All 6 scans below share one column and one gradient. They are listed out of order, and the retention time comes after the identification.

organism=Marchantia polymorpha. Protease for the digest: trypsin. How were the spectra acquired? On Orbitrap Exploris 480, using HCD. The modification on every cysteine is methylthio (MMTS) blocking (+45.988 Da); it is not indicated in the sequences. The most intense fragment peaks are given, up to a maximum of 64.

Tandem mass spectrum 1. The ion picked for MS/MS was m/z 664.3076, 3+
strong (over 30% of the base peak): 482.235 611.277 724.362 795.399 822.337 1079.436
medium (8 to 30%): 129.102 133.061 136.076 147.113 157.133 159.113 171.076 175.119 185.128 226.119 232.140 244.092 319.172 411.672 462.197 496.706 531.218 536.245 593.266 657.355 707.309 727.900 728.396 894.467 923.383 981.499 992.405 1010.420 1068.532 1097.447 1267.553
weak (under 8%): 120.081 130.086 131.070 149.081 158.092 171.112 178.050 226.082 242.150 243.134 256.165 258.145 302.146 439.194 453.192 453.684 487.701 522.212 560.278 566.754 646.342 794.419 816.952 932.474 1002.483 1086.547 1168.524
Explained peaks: {"y7": 795.399, "y6": 724.362, "y5": 611.277, "b7": 822.337, "y4": 482.235, "b10-H2O": 1079.436, "b10": 1097.447, "b4": 536.245, "y9": 981.499, "Y immonium": 136.076, "y10": 1068.532, "b6": 707.309, "b8 2+": 462.197, "b7 2+": 411.672, "y8": 894.467, "b12": 1267.553, "b5": 593.266, "internal-AL": 185.128, "y1": 175.119, "b8": 923.383, "b9-H2O": 992.405, "y3": 319.172, "b9-H2O 2+": 496.706, "internal-AL-CO": 157.133, "y2": 232.140, "b9": 1010.420, "b8-H2O 2+": 453.192, "y3-NH3": 302.146, "internal-LE": 243.134, "internal-SVA": 258.145, "b8-NH3 2+": 453.684, "y1-NH3": 158.092, "internal-VA": 171.112}
Putative peptide: RDTYGNDTSSVALEYSGR (confidence 99%)
Retention time: 57.8 min

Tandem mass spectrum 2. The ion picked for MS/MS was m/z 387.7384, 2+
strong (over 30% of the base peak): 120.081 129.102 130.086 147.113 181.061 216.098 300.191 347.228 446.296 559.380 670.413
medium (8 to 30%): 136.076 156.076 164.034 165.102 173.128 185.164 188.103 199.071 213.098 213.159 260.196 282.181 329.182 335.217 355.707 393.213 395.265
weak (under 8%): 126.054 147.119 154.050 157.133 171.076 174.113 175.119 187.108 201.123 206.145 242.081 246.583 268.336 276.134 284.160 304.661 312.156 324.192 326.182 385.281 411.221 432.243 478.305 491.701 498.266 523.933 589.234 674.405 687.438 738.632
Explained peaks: {"b2": 216.098, "y5": 559.380, "y3": 347.228, "y1": 147.113, "y1-H2O": 129.102, "y6-NH3": 670.413, "y4": 446.296, "y1-NH3": 130.086, "internal-LVS": 300.191, "internal-LVS-H2O": 282.181, "y2": 260.196, "internal-LV": 213.159, "internal-SI-CO": 173.128, "internal-LV-CO": 185.164, "y6-H2O 2+": 335.217, "b2-NH3": 199.071, "b3": 329.182, "a2": 188.103, "b3-NH3": 312.156, "internal-VS": 187.108, "internal-SI": 201.123, "b4-NH3": 411.221, "y6": 687.438}
Putative peptide: SQLVSIK (confidence 99%)
Retention time: 41.7 min

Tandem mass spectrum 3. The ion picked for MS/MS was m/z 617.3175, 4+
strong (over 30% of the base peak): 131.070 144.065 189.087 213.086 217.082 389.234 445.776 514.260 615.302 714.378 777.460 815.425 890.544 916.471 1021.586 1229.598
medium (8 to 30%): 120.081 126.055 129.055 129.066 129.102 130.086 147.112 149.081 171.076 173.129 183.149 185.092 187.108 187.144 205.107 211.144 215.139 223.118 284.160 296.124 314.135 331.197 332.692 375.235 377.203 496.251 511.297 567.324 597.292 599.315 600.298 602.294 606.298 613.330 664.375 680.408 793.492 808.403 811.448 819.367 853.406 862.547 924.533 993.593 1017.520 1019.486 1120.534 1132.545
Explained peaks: {"a2": 189.087, "y11": 1229.598, "y11 2+": 615.302, "b2": 217.082, "y7": 815.425, "y6": 714.378, "y4": 514.260, "y8": 916.471, "y9": 1017.520, "internal-PLARPE": 664.375, "y5": 613.330, "b3": 314.135, "y10": 1132.545, "y1": 147.112, "b3-H2O": 296.124, "y11-H2O 2+": 606.298, "y3": 377.203, "y1-H2O": 129.102, "y1-NH3": 130.086, "y4-H2O": 496.251}
Putative peptide: DTPLARPEIIMPDTTTTVHTEK (confidence 99%)
Retention time: 71.9 min

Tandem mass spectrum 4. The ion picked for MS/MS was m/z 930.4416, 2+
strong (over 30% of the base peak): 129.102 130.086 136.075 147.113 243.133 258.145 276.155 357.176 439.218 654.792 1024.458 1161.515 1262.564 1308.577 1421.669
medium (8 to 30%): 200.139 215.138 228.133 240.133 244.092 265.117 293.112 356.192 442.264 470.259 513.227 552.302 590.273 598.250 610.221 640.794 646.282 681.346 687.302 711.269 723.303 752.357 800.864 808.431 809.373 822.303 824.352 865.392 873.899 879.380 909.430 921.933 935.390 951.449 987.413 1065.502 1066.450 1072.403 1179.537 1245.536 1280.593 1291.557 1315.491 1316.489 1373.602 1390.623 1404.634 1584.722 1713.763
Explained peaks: {"b3": 357.176, "y3": 439.218, "y10": 1262.564, "b11": 1308.577, "y1": 147.113, "b2": 243.133, "y9": 1161.515, "y2": 276.155, "b12": 1421.669, "Y immonium": 136.075, "y2-H2O": 258.145, "y8": 1024.458, "y1-H2O": 129.102, "b11 2+": 654.792, "y1-NH3": 130.086, "y11": 1390.623, "internal-NL-CO": 200.139, "a2": 215.138, "b11-NH3": 1291.557, "y7": 909.430, "y12 2+": 752.357, "y11-NH3": 1373.602, "p-NH3 2+": 921.933, "b10": 1179.537, "a4": 442.264, "b4": 470.259, "internal-EN": 244.092, "y4": 552.302, "y13 2+": 809.373, "b10 2+": 590.273, "b12-NH3": 1404.634, "b11-NH3 2+": 646.282, "b13": 1584.722, "b8": 951.449, "y14 2+": 873.899, "b9": 1065.502, "internal-NL": 228.133, "internal-YE-CO": 265.117, "y5": 681.346, "y11-NH3 2+": 687.302, "y14-NH3 2+": 865.392, "internal-NLQ": 356.192, "y10-NH3": 1245.536, "y13-NH3 2+": 800.864, "internal-YE": 293.112, "b14": 1713.763, "a11": 1280.593}
Putative peptide: IENLQTHDNNEIYEK (confidence 99%)
Retention time: 45.9 min

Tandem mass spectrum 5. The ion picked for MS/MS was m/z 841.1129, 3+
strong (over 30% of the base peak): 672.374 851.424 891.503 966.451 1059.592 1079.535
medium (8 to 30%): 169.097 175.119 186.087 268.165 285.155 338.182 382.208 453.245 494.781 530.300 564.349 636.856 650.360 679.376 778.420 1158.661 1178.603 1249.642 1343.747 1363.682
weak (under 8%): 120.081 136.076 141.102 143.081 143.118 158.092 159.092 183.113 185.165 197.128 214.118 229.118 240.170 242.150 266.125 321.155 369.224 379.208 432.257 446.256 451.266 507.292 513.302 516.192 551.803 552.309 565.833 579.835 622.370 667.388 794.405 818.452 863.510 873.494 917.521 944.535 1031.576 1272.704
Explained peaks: {"y9": 1079.535, "b9": 891.503, "y8": 966.451, "y7": 851.424, "b14 2+": 672.374, "b11": 1059.592, "y10": 1178.603, "b5-H2O": 382.208, "b8": 778.420, "y4": 564.349, "y5": 679.376, "b12": 1158.661, "b11 2+": 530.300, "b7": 650.360, "b10 2+": 494.781, "internal-PAVNA": 453.245, "y1": 175.119, "internal-AVN": 285.155, "internal-PA": 169.097, "y12": 1363.682, "internal-NA": 186.087, "b14": 1343.747, "b13 2+": 636.856, "internal-PAV": 268.165, "y2": 338.182, "y11": 1249.642, "y3": 451.266, "y1-NH3": 158.092, "b2": 143.081, "internal-VN": 214.118, "b12 2+": 579.835, "b3": 242.150, "internal-LHQ": 379.208, "b9 2+": 446.256, "internal-PA-CO": 141.102, "b9-H2O": 873.494, "Y immonium": 136.076, "internal-ID": 229.118, "y6": 794.405, "y2-NH3": 321.155, "b13": 1272.704, "a9": 863.510, "b6": 513.302, "internal-HQ": 266.125, "a7": 622.370}
Putative peptide: AAVSALHQLPAVNAVIDGDDIIYR (confidence 99%)
Retention time: 109.8 min

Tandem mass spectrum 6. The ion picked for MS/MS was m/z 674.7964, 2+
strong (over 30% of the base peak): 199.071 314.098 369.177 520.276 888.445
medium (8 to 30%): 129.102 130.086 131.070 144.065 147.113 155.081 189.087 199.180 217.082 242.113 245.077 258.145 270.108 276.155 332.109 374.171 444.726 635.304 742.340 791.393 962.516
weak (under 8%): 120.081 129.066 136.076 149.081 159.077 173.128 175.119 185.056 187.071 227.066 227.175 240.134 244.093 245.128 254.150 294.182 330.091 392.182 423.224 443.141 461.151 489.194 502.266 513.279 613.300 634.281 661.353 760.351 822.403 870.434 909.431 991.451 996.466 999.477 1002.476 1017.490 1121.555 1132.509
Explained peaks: {"y8": 888.445, "y4": 520.276, "b2-H2O": 199.071, "b3-H2O": 314.098, "internal-PGVD": 369.177, "b2": 217.082, "b3": 332.109, "internal-DE": 245.077, "a2": 189.087, "y8 2+": 444.726, "y7": 791.393, "y5": 635.304, "y1-H2O": 129.102, "y1": 147.113, "y2": 276.155, "internal-PFE": 374.171, "y2-H2O": 258.145, "internal-PG": 155.081, "y1-NH3": 130.086, "F immonium": 120.081, "y10": 1132.509, "y3": 423.224, "y8-H2O": 870.434, "internal-PF": 245.128, "internal-DE-H2O": 227.066, "internal-DPFE": 489.194, "internal-PGVDPF": 613.300, "y9": 1017.490, "internal-PGV": 254.150, "y9-H2O": 999.477, "y4-H2O": 502.266, "b4-H2O": 443.141, "b4": 461.151}
Putative peptide: DTDEPGVDPFEK (confidence 99%)
Retention time: 71.8 min